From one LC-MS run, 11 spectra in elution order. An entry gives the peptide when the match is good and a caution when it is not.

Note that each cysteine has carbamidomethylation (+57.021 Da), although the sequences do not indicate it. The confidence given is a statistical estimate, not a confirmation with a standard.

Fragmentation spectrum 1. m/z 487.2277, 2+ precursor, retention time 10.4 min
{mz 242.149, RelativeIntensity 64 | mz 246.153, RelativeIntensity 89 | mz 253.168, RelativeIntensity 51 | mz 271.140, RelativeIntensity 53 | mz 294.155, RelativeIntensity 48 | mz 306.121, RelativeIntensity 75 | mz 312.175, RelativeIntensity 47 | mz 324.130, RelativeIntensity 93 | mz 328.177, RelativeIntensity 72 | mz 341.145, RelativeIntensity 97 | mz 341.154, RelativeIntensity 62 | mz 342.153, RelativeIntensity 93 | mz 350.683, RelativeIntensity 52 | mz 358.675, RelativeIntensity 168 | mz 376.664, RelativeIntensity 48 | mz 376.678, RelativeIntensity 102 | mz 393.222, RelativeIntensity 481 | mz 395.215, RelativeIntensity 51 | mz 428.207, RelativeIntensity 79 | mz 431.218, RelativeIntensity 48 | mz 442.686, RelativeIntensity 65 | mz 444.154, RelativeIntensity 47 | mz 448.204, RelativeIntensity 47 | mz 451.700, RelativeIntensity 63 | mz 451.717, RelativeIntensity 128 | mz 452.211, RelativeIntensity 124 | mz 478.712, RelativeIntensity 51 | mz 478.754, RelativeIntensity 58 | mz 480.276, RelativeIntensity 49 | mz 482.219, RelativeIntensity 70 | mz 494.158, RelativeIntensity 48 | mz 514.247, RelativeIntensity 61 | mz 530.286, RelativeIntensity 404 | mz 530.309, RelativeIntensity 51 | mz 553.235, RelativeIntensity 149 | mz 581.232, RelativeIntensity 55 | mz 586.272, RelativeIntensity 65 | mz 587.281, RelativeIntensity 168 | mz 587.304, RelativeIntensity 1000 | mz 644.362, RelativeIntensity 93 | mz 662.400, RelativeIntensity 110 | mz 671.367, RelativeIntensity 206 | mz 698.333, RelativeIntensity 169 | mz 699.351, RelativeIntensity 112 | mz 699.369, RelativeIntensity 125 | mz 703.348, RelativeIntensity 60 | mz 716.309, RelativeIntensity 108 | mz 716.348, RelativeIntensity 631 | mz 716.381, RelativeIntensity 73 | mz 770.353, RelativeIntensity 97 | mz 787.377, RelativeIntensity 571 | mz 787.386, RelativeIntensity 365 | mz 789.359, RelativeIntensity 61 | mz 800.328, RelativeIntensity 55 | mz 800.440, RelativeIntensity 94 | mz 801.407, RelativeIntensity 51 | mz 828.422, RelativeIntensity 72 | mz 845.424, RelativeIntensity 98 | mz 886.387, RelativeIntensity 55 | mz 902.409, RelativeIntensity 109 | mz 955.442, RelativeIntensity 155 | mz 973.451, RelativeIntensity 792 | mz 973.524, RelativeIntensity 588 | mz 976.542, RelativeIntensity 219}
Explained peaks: 246.153 y2 +AR, 393.222 y3 +F, 530.286 y4 +H, 587.304 y5 +G, 294.155 y5++, 716.348 y6 +E, 358.675 y6++, 787.386 y7 +A, 902.409 y8 +D, 451.717 y8++, 581.232 b6, 698.333 y6-H2O, 770.353 y7-NH3, 553.235 a6, 478.712 p-NH3++, 973.451 p, 306.121 internal EGH-H2O, 324.130 internal EGH, 342.153 internal GHF
Proposed peptide: ADAEGHFAR
Certainty: confident, 99%

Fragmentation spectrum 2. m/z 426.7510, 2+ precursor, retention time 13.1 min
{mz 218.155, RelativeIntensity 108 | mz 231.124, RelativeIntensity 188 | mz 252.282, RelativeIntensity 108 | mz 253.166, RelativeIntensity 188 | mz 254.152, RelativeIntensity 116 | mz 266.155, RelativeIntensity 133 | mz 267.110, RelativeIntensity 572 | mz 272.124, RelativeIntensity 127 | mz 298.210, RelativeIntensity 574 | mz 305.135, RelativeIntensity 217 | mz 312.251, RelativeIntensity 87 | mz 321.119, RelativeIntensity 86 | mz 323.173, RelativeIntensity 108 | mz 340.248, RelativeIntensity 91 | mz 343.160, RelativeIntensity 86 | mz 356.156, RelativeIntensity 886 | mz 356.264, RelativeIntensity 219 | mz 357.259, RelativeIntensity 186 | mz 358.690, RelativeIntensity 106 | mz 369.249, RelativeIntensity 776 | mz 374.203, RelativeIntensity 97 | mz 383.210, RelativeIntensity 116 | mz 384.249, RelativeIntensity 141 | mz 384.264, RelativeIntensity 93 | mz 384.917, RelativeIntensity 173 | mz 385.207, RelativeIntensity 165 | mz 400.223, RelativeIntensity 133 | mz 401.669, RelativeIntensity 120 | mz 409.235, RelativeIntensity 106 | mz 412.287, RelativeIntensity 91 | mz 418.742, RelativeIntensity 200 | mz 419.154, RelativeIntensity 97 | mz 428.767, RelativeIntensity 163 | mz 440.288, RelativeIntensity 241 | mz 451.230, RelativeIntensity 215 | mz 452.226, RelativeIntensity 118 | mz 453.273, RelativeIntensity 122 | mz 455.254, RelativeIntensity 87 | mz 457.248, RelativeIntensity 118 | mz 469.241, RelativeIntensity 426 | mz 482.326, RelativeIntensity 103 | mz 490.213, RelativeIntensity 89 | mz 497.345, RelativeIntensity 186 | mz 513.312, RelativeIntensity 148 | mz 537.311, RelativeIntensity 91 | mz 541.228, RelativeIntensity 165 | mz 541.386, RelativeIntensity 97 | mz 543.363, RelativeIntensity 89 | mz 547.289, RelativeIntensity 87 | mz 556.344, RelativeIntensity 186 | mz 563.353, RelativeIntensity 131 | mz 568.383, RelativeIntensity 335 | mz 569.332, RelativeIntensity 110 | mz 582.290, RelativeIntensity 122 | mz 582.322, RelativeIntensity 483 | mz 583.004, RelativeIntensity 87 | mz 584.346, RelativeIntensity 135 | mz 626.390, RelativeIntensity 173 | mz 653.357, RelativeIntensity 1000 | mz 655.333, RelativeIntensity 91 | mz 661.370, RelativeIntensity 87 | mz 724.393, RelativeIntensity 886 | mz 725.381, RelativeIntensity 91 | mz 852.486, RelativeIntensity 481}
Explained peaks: 356.156 y3 +AEH, 469.241 y4 +I, 582.322 y5 +L, 653.357 y6 +A, 724.393 y7 +A, 384.264 b4, 497.345 b5 +I, 568.383 b6 +A, 267.110 y2-H2O, 451.230 y4-H2O, 253.166 b3-H2O, 254.152 b3-NH3, 356.264 a4, 369.249 internal AALI
Proposed peptide: KAALIAEH
Certainty: confident, 99%

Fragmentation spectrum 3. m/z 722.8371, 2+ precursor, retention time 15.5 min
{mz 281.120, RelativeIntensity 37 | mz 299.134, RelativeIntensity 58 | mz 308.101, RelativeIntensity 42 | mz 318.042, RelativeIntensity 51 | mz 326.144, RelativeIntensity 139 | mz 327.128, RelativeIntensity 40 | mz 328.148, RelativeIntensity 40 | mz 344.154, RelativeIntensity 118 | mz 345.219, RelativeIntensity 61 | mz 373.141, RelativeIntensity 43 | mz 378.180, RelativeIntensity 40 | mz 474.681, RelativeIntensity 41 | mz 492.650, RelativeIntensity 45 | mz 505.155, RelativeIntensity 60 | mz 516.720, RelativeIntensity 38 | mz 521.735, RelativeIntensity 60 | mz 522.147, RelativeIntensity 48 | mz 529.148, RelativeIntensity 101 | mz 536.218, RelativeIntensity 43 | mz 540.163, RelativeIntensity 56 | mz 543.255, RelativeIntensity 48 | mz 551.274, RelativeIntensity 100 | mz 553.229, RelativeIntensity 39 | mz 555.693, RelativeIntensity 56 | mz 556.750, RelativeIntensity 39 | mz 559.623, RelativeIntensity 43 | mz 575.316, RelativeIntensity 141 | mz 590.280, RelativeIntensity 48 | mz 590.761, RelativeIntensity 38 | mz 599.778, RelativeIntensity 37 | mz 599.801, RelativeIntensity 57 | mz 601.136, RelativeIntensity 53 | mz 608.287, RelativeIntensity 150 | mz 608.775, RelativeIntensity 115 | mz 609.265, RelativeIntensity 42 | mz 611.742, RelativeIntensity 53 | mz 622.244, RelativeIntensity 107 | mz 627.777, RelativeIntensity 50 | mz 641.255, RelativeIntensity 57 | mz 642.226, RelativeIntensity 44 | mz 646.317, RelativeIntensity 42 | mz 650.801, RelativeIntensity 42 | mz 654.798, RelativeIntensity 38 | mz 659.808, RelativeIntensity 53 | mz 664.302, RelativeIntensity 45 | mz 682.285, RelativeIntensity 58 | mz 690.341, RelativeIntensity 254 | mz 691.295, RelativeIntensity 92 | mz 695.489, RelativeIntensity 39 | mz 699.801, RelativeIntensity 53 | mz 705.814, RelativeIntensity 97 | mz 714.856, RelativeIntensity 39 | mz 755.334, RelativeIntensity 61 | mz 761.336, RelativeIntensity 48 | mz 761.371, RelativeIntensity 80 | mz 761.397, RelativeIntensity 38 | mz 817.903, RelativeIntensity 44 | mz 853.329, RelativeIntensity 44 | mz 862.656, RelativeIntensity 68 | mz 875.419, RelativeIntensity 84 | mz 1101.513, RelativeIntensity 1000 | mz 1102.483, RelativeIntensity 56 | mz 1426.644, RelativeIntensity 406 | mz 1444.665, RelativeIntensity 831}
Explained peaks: 575.316 y5, 690.341 y6 +D, 761.371 y7 +A, 875.419 y8 +N, 1101.513 y10 +PE, 608.287 y11++ +N, 344.154 b4, 755.334 b8, 599.778 y11-NH3++, 326.144 b4-H2O, 327.128 b4-NH3, 553.229 b6-NH3, 853.329 b9-NH3, 1444.665 p
Proposed peptide: GATNPENADEGTIR
Certainty: probable, 90%

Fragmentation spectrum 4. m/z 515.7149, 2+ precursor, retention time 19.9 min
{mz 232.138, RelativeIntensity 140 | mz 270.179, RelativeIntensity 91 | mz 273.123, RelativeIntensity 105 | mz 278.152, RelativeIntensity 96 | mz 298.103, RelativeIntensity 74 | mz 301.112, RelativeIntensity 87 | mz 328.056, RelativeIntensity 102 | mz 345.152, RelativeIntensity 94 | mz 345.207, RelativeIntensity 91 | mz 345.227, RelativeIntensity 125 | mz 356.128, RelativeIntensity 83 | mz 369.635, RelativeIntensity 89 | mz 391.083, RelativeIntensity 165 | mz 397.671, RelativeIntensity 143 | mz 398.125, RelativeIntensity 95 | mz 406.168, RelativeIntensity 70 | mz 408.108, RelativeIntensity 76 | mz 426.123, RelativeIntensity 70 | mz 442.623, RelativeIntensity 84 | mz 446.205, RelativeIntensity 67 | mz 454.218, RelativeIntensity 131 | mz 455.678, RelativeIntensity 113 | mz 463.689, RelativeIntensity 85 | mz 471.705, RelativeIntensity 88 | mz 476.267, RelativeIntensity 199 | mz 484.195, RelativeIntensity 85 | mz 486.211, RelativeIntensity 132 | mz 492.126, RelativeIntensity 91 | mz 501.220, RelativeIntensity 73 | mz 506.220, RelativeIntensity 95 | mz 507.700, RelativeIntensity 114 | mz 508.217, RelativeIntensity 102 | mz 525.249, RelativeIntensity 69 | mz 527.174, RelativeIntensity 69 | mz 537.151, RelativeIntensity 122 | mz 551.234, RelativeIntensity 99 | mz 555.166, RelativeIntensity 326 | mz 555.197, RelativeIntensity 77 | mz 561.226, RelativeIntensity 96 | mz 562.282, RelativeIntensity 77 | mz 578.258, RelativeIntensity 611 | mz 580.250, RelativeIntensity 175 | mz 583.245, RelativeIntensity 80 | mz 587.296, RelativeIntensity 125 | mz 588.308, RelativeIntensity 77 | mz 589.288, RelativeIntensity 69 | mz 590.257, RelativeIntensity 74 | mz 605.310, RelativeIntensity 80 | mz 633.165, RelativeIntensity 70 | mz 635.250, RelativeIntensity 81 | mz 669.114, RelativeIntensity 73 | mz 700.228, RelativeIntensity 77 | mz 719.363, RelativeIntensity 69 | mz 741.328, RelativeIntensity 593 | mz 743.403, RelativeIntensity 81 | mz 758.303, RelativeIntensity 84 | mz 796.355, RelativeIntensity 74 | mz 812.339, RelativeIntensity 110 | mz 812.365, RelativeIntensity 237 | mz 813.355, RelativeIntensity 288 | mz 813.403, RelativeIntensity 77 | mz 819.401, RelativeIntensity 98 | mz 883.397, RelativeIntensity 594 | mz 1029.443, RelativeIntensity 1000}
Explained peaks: 232.138 y2 +GR, 345.227 y3 +L, 476.267 y4 +M, 605.310 y5 +E, 758.303 y6 +E(al), 273.123 b3 +SNA, 426.123 b4 +E(al), 555.166 b5 +E, 587.296 y5-H2O, 406.168 y7-H2O++, 463.689 y8-NH3++, 408.108 b4-H2O, 537.151 b5-H2O, 398.125 a4, 527.174 a5
Proposed peptide: SNAEEMLGR + an aluminium ion in place of three protons (+23.958 Da) (site open)
Certainty: probable, 90%

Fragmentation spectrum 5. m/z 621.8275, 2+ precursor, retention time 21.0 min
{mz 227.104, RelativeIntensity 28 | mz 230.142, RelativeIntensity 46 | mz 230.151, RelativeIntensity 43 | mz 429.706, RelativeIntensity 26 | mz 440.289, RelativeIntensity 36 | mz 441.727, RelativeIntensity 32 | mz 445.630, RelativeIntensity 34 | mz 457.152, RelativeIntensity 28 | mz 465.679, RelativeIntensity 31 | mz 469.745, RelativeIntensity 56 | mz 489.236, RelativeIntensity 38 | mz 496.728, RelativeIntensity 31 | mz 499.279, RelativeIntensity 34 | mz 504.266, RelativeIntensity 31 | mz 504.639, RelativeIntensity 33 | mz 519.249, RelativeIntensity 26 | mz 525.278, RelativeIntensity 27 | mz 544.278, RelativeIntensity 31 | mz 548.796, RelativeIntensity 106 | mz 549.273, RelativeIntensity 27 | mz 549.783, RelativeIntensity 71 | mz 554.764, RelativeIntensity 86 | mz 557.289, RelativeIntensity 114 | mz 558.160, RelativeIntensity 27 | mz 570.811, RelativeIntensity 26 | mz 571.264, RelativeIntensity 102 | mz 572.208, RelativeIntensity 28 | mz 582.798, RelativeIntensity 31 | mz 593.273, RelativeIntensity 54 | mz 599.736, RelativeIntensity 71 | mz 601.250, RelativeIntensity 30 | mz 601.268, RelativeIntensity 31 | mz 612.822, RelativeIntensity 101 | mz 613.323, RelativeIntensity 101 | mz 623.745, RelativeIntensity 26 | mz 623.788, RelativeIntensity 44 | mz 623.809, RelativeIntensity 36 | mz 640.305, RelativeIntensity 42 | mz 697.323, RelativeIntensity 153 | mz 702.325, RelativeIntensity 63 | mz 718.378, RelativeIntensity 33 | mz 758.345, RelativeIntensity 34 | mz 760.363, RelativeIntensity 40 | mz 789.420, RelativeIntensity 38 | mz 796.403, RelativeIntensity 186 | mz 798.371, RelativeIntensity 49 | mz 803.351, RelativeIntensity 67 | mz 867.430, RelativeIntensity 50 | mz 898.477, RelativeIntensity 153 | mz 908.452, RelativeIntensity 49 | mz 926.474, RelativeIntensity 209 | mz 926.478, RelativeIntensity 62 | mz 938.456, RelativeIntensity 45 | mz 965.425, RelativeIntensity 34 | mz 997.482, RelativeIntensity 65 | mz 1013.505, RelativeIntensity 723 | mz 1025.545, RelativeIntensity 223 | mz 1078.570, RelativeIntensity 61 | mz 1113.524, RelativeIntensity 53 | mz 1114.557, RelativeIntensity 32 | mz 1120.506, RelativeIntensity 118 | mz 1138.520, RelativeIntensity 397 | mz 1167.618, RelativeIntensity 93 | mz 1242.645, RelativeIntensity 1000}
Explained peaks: 525.278 y6, 640.305 y7 +D, 1013.505 y10 +PLY, 1114.557 y11 +T, 230.151 b2 +KT, 440.289 b4 +PL, 718.378 b6 +YD, 789.420 b7 +A, 926.474 b8 +H, 1025.545 b9 +V, 548.796 b10++ +A, 1167.618 b11 +A, 504.266 b9-H2O++, 1078.570 b10-H2O, 898.477 a8, 612.822 p-H2O++, 613.323 p-NH3++, 1242.645 p, 489.236 internal PLYD
Proposed peptide: KTPLYDAHVAAG
Certainty: confident, 99%

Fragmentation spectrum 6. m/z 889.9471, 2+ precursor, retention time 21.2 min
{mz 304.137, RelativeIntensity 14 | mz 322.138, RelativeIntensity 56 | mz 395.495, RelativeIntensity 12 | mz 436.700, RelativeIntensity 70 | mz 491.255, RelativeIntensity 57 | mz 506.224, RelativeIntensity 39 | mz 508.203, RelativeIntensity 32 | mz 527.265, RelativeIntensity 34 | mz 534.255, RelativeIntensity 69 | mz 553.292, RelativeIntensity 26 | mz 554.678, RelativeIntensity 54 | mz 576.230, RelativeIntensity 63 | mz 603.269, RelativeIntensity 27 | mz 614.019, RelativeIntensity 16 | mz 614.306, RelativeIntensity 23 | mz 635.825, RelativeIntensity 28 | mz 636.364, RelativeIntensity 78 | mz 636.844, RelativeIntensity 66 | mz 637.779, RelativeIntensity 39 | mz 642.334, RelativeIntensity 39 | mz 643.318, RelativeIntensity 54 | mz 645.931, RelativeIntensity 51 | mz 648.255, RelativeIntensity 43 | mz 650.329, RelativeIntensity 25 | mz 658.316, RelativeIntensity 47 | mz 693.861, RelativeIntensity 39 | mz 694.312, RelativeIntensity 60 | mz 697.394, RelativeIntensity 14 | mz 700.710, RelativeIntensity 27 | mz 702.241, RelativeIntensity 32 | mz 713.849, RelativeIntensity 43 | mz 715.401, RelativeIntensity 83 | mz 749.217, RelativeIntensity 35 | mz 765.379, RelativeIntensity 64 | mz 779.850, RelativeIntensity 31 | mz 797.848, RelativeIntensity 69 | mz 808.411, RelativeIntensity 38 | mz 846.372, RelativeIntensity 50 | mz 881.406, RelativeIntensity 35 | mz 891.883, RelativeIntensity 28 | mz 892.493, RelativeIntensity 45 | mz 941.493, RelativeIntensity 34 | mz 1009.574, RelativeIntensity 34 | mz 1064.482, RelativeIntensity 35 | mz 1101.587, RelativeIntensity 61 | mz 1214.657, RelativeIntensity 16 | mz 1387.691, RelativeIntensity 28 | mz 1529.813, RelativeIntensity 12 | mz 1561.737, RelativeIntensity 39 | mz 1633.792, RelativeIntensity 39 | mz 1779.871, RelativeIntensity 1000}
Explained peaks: 715.401 y7, 1101.587 y10 +EEK, 1214.657 y11 +I, 693.861 y13++ +N(deam)G, 808.411 y16++ +SAA, 322.138 b3 +YSA, 508.203 b5 +AN(deam), 1064.482 b10, 1561.737 b15, 697.394 y7-H2O
Proposed peptide: YSAAN(deam)GIEEKPISAEAK
Certainty: probable, 90%

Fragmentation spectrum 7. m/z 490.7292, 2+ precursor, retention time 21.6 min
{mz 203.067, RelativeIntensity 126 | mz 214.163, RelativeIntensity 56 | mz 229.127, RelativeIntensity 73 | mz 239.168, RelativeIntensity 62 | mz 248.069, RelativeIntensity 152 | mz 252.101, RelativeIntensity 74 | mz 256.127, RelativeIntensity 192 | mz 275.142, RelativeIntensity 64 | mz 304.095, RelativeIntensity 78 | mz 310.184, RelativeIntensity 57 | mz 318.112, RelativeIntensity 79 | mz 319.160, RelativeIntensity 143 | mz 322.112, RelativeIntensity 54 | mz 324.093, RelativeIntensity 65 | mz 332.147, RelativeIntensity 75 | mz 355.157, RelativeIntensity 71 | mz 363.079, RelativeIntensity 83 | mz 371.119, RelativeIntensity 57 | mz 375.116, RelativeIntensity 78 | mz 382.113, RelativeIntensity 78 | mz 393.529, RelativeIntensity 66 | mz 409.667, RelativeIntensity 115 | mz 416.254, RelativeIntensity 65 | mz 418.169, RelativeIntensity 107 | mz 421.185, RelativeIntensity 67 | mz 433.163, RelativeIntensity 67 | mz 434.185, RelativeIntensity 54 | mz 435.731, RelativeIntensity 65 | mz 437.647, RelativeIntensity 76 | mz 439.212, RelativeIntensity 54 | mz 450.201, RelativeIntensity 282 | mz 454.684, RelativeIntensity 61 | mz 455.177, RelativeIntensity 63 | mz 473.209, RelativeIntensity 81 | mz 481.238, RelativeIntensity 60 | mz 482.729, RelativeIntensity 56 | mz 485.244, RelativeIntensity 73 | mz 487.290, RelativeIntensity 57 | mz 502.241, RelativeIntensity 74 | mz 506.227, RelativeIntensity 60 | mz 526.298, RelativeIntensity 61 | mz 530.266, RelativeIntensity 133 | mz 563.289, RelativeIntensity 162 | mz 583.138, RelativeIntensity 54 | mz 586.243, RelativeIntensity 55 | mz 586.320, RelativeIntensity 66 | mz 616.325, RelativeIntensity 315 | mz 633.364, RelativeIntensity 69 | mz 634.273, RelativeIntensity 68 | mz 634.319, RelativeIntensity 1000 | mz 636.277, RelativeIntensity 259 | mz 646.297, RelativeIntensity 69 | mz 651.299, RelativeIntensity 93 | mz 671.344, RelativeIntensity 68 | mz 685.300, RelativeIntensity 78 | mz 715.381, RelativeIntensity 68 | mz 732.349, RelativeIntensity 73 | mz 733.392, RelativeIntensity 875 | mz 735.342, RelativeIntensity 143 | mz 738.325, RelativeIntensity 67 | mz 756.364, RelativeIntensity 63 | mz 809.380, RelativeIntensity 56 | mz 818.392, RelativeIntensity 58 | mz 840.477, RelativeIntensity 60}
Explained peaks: 319.160 y3 +DGK, 450.201 y4 +M, 563.289 y5 +I, 634.319 y6 +A, 733.392 y7 +V, 248.069 b2 +SC, 418.169 b4 +VA, 715.381 y7-H2O, 304.095 internal MDG
Proposed peptide: SCVAIMDGK
Certainty: confident, 99%

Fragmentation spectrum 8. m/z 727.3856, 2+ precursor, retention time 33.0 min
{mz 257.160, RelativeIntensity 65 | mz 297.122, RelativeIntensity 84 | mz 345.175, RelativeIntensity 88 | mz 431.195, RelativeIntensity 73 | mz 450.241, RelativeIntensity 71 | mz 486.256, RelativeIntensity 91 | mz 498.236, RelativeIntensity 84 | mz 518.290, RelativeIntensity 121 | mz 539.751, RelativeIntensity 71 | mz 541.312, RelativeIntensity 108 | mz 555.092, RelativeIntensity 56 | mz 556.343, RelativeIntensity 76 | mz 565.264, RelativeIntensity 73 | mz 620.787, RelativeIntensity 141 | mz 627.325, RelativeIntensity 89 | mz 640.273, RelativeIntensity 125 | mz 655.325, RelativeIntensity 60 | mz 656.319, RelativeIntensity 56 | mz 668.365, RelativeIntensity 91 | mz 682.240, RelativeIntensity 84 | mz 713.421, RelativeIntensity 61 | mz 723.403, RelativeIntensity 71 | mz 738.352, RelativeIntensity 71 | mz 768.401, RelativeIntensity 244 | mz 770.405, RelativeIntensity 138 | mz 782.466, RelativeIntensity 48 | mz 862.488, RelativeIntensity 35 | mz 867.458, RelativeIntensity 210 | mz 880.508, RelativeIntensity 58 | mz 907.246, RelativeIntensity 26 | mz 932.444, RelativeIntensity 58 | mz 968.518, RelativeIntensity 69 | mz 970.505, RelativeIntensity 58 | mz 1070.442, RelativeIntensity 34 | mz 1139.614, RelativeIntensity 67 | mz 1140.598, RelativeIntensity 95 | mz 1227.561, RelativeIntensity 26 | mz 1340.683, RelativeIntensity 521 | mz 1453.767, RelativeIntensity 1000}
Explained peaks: 655.325 y5, 768.401 y6 +I, 867.458 y7 +V, 968.518 y8 +T, 541.312 y9++ +L, 627.325 y11++ +N(deam)G, 1340.683 y12 +S, 486.256 b5, 518.290 b10++, 668.365 b7-H2O, 880.508 b9-H2O, 1453.767 p
Proposed peptide: LSN(deam)GLTVIVHEDR
Certainty: likely, 70%
Alternative assignments: something unlisted - unlikely, 30%

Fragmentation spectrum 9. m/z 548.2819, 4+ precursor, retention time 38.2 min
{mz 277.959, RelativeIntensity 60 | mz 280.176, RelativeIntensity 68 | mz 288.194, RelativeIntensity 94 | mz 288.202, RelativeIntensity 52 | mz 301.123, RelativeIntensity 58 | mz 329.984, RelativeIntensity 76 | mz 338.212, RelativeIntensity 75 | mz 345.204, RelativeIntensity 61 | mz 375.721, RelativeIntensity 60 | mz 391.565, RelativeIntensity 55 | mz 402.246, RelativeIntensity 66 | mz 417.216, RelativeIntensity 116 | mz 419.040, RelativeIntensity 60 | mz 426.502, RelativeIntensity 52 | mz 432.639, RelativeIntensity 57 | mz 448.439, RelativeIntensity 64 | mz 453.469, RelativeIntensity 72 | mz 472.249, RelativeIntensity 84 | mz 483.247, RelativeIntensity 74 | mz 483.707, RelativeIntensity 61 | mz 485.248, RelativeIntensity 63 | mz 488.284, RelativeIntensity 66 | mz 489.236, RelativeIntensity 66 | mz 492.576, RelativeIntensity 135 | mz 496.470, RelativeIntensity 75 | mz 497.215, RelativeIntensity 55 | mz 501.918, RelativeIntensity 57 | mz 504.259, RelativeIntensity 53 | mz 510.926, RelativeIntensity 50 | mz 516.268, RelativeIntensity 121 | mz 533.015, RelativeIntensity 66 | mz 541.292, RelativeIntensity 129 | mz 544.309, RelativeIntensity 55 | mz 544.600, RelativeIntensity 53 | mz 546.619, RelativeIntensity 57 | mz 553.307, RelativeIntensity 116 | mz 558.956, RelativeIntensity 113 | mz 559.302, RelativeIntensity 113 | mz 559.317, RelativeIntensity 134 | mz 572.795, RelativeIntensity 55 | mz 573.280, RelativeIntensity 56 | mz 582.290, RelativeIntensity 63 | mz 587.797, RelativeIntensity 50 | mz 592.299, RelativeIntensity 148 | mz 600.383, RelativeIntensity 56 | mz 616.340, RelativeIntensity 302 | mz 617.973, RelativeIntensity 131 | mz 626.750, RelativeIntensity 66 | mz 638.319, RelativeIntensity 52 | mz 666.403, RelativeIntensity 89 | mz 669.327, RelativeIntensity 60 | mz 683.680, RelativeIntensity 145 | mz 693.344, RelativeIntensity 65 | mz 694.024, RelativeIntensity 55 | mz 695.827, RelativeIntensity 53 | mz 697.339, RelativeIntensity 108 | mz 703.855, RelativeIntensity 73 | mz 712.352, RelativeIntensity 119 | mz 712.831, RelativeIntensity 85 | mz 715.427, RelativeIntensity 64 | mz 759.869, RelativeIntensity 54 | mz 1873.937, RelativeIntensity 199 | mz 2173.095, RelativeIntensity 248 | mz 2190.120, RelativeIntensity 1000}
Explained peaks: nothing assigned
Proposed peptide: not identified

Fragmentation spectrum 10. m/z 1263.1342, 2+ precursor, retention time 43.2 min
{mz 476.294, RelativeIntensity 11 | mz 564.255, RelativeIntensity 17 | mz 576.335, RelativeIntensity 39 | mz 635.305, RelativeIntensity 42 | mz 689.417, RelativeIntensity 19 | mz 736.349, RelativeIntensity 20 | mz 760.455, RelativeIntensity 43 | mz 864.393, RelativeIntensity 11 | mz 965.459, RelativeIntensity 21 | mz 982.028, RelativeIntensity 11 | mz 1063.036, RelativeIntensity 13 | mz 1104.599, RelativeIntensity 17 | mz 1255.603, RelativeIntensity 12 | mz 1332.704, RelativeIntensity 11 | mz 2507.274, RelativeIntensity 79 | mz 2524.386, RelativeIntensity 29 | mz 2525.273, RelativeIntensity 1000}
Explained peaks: 576.335 y5, 689.417 y6 +L, 760.455 y7 +A, 1104.599 y11, 1063.036 y21++, 564.255 b5, 635.305 b6 +A, 736.349 b7 +T, 864.393 b8 +Q, 965.459 b9 +T, 2525.273 p
Proposed peptide: TLDAYATQTQTGGLSDAAALTNTLK
Certainty: probable, 90%

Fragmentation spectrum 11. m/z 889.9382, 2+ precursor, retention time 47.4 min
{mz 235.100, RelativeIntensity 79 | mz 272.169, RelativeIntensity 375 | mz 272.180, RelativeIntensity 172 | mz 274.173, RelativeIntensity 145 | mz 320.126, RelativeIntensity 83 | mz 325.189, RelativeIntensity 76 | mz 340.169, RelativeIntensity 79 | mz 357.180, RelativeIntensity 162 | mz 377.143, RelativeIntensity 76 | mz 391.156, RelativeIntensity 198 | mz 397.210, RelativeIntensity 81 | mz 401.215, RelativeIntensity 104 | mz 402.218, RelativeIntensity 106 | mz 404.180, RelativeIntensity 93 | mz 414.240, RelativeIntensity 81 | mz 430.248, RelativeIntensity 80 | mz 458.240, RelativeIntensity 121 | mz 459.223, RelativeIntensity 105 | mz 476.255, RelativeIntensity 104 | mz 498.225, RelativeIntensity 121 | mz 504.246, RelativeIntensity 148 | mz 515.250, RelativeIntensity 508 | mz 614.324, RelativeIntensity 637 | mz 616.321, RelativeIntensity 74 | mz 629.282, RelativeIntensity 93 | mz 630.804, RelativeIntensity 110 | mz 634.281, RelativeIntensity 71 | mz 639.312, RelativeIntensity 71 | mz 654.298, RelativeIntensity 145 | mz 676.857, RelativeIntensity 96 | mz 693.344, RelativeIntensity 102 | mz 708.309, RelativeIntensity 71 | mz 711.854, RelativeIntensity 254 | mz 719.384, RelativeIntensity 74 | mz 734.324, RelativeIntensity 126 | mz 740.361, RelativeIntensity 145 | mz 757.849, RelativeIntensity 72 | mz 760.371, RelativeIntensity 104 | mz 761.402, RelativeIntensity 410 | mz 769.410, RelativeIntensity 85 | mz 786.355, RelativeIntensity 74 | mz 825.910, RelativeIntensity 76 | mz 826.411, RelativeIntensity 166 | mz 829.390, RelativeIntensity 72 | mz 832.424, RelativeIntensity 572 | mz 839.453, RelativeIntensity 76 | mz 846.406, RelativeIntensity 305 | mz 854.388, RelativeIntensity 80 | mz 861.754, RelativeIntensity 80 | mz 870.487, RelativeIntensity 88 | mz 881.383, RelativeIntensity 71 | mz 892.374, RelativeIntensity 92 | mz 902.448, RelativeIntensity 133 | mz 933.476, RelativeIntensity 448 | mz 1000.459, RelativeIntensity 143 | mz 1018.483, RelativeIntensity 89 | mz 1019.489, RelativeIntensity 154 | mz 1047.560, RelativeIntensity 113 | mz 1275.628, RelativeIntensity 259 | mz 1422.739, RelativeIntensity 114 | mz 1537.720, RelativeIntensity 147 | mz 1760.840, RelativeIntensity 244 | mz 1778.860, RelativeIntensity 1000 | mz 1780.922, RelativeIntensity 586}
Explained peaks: 272.169 y2 +PR, 401.215 y3 +E, 515.250 y4 +N, 614.324 y5 +V, 761.402 y6 +F, 832.424 y7 +A, 933.476 y8 +T, 1275.628 y11 +N(deam)NL, 711.854 y12++ +F, 1537.720 y13 +D, 825.910 y14++ +I, 357.180 b4, 504.246 b5 +F, 846.406 b8 +N(deam)NL, 1018.483 b10 +TA, 498.225 y4-NH3, 458.240 y8-H2O++, 760.371 y13-H2O++, 1000.459 b10-H2O, 1778.860 p, 377.143 internal FN(deam)N
Proposed peptide: GAIDFN(deam)NLTAFVNEPR
Certainty: possible, 60%
Alternative assignments: GAIDFNN(deam)LTAFVNEPR - unlikely, 30%
Positional isomers that this scan does not fully resolve.

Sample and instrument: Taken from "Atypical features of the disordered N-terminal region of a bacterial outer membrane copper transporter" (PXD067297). Sample from Caulobacter vibrioides NA1000. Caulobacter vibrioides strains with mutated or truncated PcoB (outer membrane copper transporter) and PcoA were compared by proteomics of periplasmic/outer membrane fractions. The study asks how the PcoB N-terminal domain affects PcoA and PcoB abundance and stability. Recorded for this sample: strain: NA1000; medium: PYE. The proteins underwent trypsin digestion. Mass spectrometer: timsTOF Pro.